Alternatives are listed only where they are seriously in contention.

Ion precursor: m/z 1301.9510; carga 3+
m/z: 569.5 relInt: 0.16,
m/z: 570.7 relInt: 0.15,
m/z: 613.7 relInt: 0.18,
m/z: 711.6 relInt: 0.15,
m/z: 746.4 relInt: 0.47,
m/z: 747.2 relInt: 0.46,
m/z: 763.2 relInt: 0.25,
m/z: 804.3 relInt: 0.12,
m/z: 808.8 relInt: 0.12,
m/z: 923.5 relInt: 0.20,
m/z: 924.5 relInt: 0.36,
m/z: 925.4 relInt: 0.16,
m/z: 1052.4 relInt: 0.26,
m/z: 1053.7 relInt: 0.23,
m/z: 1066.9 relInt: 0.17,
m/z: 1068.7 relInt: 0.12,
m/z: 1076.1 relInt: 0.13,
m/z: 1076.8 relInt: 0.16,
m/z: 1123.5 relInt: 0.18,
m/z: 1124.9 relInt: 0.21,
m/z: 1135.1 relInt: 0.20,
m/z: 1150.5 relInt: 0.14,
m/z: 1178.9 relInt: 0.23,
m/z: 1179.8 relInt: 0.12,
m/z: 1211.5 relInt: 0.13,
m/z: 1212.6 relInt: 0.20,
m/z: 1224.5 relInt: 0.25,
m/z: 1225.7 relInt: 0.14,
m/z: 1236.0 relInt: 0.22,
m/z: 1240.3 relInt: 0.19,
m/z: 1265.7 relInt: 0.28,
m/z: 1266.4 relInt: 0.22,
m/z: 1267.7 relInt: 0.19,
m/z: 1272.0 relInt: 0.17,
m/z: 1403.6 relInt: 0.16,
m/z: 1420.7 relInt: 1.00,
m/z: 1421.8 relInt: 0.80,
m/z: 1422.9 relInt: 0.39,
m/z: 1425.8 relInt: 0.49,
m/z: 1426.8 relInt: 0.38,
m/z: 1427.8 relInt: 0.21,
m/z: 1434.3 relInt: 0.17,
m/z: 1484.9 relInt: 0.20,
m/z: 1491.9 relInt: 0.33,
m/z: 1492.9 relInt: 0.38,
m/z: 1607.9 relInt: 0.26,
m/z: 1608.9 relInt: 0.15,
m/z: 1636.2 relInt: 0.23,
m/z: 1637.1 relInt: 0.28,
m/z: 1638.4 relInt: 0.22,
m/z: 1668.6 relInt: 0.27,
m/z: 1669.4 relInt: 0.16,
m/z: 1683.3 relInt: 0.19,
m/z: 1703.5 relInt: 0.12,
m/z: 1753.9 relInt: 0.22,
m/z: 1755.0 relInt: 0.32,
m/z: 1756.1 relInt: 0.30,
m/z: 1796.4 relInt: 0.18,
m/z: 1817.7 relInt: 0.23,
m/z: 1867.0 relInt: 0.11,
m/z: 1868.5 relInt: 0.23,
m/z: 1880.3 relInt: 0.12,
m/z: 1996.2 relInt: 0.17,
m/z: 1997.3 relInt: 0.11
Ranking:
1. (carb)-SAAPGLLRQELSC(cam)PLC(cam)LQLFDAPVTAEC(cam)GHSFC(cam)R (0.25)
2. other (0.75)
Measured neutral mass: 3902.831 Da
Fragment assignments: [(569.5, "y(4)"), (746.4, "y(13)^2+ or y(6)-17"), (763.2, "y(6)"), (923.5, "y(7)"), (1052.4, "y(8)"), (1076.1, "b(19)^2+"), (1123.5, "y(9)"), (1211.5, "y(31)^3+"), (1224.5, "y(10)"), (1225.7, "y(10) 13C"), (1403.6, "y(12)-17"), (1420.7, "y(12)"), (1421.8, "y(12) 13C"), (1668.6, "b(30)^2+"), (1753.9, "y(15)"), (1867.0, "y(16)")]

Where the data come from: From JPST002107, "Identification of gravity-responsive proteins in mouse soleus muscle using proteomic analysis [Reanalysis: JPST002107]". The sample is from Mus musculus. The proteins had been digested by trypsin. For these measurements the instrument was LTQ Orbitrap Elite and fragmentation was done by CID. The fragment scans are low resolution (about ±0.5 m/z).